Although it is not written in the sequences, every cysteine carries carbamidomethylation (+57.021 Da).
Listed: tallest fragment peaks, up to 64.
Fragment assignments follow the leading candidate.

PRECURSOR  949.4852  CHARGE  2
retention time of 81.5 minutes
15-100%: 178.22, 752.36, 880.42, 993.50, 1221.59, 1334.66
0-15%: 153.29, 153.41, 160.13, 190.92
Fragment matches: 752.36 y6+ | 880.42 y7+ | 993.50 y8+ | 1221.59 y10+ | 1334.66 y11+
Leading candidate: VTSYIINNLQPDTTYR, probability 90%
PTMs: none | Matched intensity: 49% | Bond coverage: 5 of 15 | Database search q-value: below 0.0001 | Source protein: Fibronectin type-III domain-containing protein 3A (FNDC3A, Q9Y2H6) | Location: 910-925 | Residues the ladder does not order: V1-I5, P11-R16

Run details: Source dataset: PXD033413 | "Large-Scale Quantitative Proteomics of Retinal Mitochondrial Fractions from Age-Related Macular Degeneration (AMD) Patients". The sample is from Homo sapiens. RPE pellets freeze/thawed, differential centrifugation to organelle-enriched fraction; surfactant cocktail extraction, precipitation, on-pellet tryptic digestion; nano-LC (65 cm C18, 180 min) Orbitrap Fusion Lumos DDA, HCD, 240k MS1 (IonStar label-free). Conditions of this sample: material: retinal pigment epithelium, organelle-enriched fraction; clinical group: early AMD (Minnesota Grading System stage 2). Cleaved with trypsin. Instrument | Orbitrap Fusion Lumos.